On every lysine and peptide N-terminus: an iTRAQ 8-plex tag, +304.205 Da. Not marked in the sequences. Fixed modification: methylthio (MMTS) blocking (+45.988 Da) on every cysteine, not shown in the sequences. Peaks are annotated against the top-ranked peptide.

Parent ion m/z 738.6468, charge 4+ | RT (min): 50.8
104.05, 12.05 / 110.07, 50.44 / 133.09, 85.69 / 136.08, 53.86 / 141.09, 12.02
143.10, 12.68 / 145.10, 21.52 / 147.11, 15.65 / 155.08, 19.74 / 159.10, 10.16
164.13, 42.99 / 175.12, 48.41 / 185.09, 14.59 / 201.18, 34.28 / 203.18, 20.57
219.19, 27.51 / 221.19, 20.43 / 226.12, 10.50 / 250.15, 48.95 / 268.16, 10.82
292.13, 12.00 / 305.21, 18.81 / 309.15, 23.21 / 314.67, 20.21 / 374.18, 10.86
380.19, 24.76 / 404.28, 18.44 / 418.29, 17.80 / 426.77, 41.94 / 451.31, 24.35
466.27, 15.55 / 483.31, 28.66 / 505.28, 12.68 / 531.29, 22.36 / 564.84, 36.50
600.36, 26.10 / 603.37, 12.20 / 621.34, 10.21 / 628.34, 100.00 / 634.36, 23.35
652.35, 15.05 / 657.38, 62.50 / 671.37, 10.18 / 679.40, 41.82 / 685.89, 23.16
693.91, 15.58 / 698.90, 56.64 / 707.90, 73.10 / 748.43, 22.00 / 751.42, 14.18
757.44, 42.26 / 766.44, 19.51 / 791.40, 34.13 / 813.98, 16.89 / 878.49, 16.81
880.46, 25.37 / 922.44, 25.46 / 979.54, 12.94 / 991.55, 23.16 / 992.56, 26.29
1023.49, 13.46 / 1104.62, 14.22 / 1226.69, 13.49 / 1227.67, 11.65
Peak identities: 104.05: Imm-M, 136.08: Imm-Y, 155.08: int PG, 175.12: y1, 268.16: int PGI, 305.21: whole tag, 314.67: y6²⁺, 426.77: b2²⁺, 483.31: b3²⁺, 531.29: y5, 564.84: b4²⁺, 600.36: b5²⁺, 628.34: y6, 657.38: b6²⁺, 698.90: b7-H2O²⁺, 707.90: b7²⁺, 748.43: b8-H2O²⁺, 757.44: b8²⁺, 813.98: b9²⁺, 922.44: y8, 1023.49: y9
Match: KDLYANTVLSGGTTM(ox)FPGIADR
Certainty: almost certain
Alternatives: none
Modified residues: oxidation on M15
Molecular formula: C116[13C]14H211N33[15N]2O40S
Monoisotopic mass: 2950.5684 Da
Mass error: -3.5 ppm
Share of listed intensity explained: 44%
From protein: Actin-2 (T4E_70, A0A0V0XD99)
Protein's organism: Trichinella pseudospiralis
Stretches of unproven order: K1-D2, S10-T13, M15-F16, G18-D21

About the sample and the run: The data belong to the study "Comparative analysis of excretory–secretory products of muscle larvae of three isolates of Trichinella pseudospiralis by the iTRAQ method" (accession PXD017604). The sample originates from Trichinella pseudospiralis. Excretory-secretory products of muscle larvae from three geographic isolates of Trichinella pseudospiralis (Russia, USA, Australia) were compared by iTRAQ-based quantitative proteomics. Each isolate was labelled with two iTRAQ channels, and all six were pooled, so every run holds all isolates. Sample details: material: excretory-secretory products of muscle larvae; time: muscle larva stage; isolates mixed: USA, Australia, Russia (2 channels each). Digestion protease: trypsin. Instrument | Q Exactive.